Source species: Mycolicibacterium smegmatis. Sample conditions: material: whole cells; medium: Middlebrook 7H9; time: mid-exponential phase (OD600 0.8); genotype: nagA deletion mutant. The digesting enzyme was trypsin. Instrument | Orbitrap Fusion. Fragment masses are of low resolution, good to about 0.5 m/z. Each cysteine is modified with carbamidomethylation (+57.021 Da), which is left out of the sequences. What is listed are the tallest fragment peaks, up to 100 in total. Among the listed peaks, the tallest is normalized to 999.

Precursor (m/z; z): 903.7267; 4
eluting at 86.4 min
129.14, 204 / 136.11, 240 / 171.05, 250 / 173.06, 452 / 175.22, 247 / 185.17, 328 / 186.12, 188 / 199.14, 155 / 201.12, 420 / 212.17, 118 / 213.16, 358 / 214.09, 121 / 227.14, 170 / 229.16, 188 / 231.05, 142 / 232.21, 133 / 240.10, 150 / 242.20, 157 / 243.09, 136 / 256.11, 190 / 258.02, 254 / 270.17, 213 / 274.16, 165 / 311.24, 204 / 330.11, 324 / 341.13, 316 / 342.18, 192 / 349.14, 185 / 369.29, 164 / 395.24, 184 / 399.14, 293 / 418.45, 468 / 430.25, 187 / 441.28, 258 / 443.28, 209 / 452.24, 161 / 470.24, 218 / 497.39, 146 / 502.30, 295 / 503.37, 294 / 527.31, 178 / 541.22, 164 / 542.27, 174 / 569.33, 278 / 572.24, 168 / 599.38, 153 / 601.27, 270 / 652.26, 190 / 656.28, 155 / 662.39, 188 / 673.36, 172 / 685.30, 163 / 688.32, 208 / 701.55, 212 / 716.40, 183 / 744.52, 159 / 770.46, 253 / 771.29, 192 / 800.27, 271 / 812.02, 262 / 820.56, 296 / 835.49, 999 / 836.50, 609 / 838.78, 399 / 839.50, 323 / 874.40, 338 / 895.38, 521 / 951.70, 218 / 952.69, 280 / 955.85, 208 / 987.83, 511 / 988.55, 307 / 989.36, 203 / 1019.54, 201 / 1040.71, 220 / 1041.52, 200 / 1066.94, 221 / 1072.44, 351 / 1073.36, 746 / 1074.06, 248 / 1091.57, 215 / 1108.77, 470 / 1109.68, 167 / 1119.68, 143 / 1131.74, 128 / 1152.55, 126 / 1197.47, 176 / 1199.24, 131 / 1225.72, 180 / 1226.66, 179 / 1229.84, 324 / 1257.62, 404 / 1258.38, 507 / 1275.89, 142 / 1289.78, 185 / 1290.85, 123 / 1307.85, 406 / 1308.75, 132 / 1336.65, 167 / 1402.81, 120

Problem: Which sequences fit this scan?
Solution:
  SIEQTEVLVVGGGQAGIAM[Oxidation]SEHLGLQGVPHVVVER (prob. 99%)

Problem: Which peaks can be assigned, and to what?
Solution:
835.49 y7
836.50 y7 13C
987.83 y18++
418.45 y7++
173.06 a2
201.12 b2
1257.62 y25++
838.78 y25+++
1072.44 y20++
330.11 b3
502.30 y4
601.27 y5
441.28 b4-NH3
770.46 y14++ or b7-NH3
175.22 y1
688.32 b6
1289.78 y12
542.27 b5-NH3
541.22 b5-H2O
1119.68 y10
1290.85 y12 13C
1402.81 y13